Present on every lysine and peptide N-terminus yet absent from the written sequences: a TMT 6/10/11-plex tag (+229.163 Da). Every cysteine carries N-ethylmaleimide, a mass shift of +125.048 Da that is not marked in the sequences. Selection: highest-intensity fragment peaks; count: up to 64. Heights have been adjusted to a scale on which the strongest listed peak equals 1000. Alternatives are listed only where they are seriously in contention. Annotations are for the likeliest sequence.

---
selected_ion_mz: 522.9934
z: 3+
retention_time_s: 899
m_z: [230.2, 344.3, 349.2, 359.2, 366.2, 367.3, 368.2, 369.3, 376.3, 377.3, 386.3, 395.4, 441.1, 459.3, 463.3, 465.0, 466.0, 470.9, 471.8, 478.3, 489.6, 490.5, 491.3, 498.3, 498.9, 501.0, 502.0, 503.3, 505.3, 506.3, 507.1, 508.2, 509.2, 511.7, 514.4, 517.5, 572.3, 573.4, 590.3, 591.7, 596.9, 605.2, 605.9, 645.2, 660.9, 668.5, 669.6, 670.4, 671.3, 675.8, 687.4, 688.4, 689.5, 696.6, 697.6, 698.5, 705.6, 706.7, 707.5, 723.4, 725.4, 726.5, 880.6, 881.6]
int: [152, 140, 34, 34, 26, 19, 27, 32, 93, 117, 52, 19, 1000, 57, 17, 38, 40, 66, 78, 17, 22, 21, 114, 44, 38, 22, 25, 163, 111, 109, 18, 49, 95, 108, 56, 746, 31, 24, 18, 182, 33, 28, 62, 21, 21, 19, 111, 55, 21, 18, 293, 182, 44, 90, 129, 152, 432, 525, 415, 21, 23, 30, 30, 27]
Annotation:
441.1 → y_3++
687.4 → b_4
591.7 → y_6++
344.3 → b_4++
376.3 → y_1
386.3 → b_1
572.3 → b_3
880.6 → y_3
Potential peptides:
#1 RGEDFKK | strong
Theoretical neutral mass: 1565.9498 Da | Explained intensity: 27% | Cleavages seen: 4 of 6 | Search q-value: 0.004 | Protein: UBX domain-containing protein 4 (Ubxn4, Q8VCH8) | Protein's organism: Mus musculus | Measured neutral mass: 1565.958 Da

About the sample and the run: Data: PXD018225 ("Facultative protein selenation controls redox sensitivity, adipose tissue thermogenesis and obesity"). Sample species: Mus musculus. Digest: trypsin. Fragmentation was carried out by CID, with LTQ Orbitrap Velos as the instrument. Expect fragment mass errors of up to 0.5 m/z.